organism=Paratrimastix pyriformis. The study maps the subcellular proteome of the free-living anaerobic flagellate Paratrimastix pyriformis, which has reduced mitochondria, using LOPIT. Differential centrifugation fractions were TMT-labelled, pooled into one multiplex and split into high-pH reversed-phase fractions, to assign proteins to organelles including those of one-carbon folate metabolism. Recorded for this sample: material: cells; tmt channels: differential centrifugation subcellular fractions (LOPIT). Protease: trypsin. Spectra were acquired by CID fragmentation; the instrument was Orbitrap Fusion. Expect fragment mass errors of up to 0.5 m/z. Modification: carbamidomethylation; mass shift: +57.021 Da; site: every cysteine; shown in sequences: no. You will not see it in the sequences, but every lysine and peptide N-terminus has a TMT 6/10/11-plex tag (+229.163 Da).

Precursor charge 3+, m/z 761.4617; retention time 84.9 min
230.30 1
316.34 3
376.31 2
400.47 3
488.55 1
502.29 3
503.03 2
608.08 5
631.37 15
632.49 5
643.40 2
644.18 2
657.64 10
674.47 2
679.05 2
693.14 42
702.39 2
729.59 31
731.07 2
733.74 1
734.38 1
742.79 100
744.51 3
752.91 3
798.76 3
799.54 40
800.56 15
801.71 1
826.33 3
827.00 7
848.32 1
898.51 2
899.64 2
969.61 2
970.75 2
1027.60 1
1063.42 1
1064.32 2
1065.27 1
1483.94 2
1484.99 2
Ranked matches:
1. SSLKEPNVAVPAPGTK - 0.99
Mods: only the fixed ones | Formula: C94[13C]12H179N22[15N]3O29 | Precursor mass error: +0.8 ppm | Matched intensity: 77% | Bonds covered: 7 of 15 | Protein match: Sec16 Sec23-binding domain-containing protein (PAPYR_5208, A0ABQ8ULS4) | Protein positions: 148-163 | Observed mass: 2281.363 Da
Annotation: y4 2+ 316.34 | y6 2+ 400.47 | b5 2+ 502.29 | b7 2+ 608.08 | y4 631.37 | y4 M+1 632.49 | b8 2+ 657.64 | b9 2+ 693.14 | y5 702.39 | b10 2+ 742.79 | y6 799.54 | y6 M+1 800.56 | b12 2+ 826.33 | y7 898.51 | y7 M+1 899.64 | y8 969.61 | b10 1483.94 | b10 M+1 1484.99